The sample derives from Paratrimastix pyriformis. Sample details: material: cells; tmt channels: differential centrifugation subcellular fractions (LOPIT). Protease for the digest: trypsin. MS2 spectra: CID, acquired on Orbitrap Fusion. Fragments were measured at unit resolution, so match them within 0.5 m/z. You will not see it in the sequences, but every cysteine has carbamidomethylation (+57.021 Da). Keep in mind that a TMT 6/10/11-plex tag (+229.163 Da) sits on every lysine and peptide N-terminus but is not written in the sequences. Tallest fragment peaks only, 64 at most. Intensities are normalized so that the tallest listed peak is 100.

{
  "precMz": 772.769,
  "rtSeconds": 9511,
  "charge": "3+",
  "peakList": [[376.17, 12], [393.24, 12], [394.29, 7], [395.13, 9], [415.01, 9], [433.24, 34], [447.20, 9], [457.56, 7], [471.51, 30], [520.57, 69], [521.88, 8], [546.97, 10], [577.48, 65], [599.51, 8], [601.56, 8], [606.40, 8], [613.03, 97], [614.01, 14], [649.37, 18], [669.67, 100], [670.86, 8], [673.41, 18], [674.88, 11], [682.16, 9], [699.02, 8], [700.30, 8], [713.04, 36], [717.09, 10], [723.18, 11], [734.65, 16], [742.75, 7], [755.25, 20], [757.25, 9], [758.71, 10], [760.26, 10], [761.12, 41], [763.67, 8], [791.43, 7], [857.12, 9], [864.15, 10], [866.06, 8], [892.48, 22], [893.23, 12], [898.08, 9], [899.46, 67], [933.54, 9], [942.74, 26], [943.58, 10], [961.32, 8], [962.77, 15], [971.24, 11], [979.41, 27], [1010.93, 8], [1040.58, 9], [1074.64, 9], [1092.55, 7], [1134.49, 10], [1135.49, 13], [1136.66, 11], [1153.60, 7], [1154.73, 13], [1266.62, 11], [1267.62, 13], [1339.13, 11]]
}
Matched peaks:
  669.67 b11++
  613.03 b10++
  520.57 y3
  899.46 b15++
  577.48 b9++
  713.04 b12++
  433.24 y2
  471.51 b7++ or b3
  979.41 y7
  942.74 b16++
  892.48 y6
  649.37 y4
  376.17 y1
  971.24 b17++
  546.97 y8++
  1074.64 y8-H2O
  933.54 b16-H2O++
  1040.58 b8
  866.06 y14-H2O++
  1153.60 b9
  1092.55 y8
Match: AVAPMEIVLALSDQESGK (99%)
Modifications: only the fixed ones
Formula: C96[13C]8H176N22[15N]2O32S
Matched intensity: 59%
Bond coverage: 9 of 17
Taxon: Paratrimastix pyriformis
Neutral mass: 2315.285 Da
Stretches of unproven order: A1-V8, D13-Q14